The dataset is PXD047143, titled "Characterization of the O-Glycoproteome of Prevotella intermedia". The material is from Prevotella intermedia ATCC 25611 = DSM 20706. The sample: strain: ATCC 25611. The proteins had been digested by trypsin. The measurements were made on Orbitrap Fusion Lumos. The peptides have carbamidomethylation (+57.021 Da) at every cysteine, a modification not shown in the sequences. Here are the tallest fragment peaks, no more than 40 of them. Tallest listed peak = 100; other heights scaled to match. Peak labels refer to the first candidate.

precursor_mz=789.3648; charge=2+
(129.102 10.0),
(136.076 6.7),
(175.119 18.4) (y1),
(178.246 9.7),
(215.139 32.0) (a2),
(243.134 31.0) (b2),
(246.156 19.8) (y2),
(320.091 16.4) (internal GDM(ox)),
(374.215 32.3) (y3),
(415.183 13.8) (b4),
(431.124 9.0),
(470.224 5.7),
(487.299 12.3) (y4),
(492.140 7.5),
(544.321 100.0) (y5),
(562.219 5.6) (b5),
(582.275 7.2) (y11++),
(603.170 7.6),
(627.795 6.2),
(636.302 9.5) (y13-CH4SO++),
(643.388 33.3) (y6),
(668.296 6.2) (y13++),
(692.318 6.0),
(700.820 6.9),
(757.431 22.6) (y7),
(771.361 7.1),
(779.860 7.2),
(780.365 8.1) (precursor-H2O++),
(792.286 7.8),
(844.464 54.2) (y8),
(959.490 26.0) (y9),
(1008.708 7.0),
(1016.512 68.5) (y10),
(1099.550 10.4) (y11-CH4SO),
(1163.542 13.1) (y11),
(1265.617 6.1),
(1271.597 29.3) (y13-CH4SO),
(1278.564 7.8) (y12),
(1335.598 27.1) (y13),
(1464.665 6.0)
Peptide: IEGDM(ox)GDSNVGLQAR - high
Elemental formula: C62H104N20O26S; Calculated monoisotopic mass: 1576.7151 Da; Mass error: -0.1 ppm; Explained intensity: 84%; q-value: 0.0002; Source protein: Protein RecA (recA, A0A1P8JJU7); Residues: 162-176; Species: Prevotella intermedia; Specificity: one end was not made by the enzyme